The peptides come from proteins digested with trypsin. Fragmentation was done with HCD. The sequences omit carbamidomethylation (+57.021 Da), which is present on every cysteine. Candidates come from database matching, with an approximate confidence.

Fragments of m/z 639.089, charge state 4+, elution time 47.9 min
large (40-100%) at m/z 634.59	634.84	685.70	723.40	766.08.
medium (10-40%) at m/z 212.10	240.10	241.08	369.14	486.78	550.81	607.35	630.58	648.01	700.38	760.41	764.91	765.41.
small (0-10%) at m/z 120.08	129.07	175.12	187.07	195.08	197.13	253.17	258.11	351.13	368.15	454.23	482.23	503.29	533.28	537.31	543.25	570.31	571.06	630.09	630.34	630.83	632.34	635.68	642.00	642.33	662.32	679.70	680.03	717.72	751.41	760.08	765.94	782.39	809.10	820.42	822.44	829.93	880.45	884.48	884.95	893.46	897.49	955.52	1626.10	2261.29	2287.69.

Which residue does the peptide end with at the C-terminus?
R = arginine.

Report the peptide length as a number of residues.
21 residues in total.

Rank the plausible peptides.
QEQLLREQEGELQALREQLSR
Confidence in the match: secure
Runners-up: nothing close

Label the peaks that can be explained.
175.12: y_1, 503.29: y_4, 632.34: y_5, 486.78: y_8 2+, 550.81: y_9 2+, 607.35: y_10 2+, 700.38: y_12 2+, 764.91: y_13 2+, 893.46: y_15 2+, 648.01: y_16 3+, 685.70: y_17 3+, 723.40: y_18 3+, 766.08: y_19 3+, 809.10: y_20 3+, 258.11: b_2, 820.42: y_14-NH3 2+, 240.10: b_2-H2O, 241.08: b_2-NH3, 368.15: b_3-H2O, 369.14: b_3-NH3, 482.23: b_4-NH3, 751.41: b_6-NH3, 880.45: b_7-NH3, 782.39: b_13-H2O 2+, 634.59: p-H2O 4+, 634.84: p-NH3 4+, 187.07: int EG, 543.25: int REQE, 765.41: y_13 2+ M+1

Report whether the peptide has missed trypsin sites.
The count is 2, after R6 and R16.

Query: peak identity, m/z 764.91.
The peak at m/z 764.91 belongs to y_13 2+, i.e. the last 13 residues (EGELQALREQLSR), charge 2+.

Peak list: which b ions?
b2.

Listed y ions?
y1, y4, y5, y8, y9, y10, y12, y13, y15, y16, y17, y18, y19 and y20.